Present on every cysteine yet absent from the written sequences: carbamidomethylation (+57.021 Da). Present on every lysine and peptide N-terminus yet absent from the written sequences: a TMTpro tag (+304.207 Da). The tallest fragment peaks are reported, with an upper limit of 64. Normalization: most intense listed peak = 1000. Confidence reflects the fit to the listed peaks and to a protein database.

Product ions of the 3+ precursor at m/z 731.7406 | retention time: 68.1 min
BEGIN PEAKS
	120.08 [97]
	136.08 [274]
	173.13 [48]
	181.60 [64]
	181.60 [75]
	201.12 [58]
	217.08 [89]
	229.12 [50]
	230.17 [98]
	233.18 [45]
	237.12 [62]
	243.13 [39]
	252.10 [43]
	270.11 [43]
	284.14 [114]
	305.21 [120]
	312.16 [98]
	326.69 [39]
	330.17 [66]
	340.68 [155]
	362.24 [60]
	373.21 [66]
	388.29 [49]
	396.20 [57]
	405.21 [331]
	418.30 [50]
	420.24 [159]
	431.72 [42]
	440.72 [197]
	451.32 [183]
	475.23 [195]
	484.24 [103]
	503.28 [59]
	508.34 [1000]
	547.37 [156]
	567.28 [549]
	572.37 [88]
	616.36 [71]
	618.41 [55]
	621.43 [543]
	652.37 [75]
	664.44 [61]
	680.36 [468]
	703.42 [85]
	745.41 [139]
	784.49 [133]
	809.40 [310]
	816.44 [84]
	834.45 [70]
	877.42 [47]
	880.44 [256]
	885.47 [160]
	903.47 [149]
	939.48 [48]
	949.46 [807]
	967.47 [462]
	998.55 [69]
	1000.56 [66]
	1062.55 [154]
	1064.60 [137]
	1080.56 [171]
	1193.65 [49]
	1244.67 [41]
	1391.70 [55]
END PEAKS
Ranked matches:
  DM(ox)LEASILDTYLGK [firm, 99%]
PTMs: oxidation on M2
Molecular formula: C85[13C]14H163N17[15N]4O31S
Theoretical neutral mass: 2192.1896 Da
Error: +4.7 ppm
Explained intensity: 70%
Cleavages seen: 12 of 13
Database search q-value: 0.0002
Precursor neutral mass: 2192.200 Da
Ion assignments:
451.32 y1
508.34 y2
621.43 y3
784.49 y4
1000.56 y6
420.24 b1
567.28 b2
680.36 b3
809.40 b4
880.44 b5
967.47 b6
1080.56 b7
1193.65 b8
503.28 b2-CH4SO
616.36 b3-CH4SO
745.41 b4-CH4SO
816.44 b5-CH4SO
903.47 b6-CH4SO
949.46 b6-H2O
1062.55 b7-H2O
1244.67 b9-CH4SO
1391.70 b10-H2O
652.37 a3
939.48 a6
173.13 SI-CO internal
201.12 SI internal
217.08 DT internal
229.12 LD internal
243.13 LE internal
312.16 LDT-H2O internal
330.17 LDT internal
136.08 imm Y
305.21 cleaved tag

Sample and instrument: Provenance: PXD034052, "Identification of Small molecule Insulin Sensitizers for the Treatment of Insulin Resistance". Sample species: Mus musculus. Sample conditions: multiplex: pooled TMTpro-16plex channels of mixed experimental conditions. Digested with trypsin. Which instrument and fragmentation? Orbitrap Eclipse and HCD.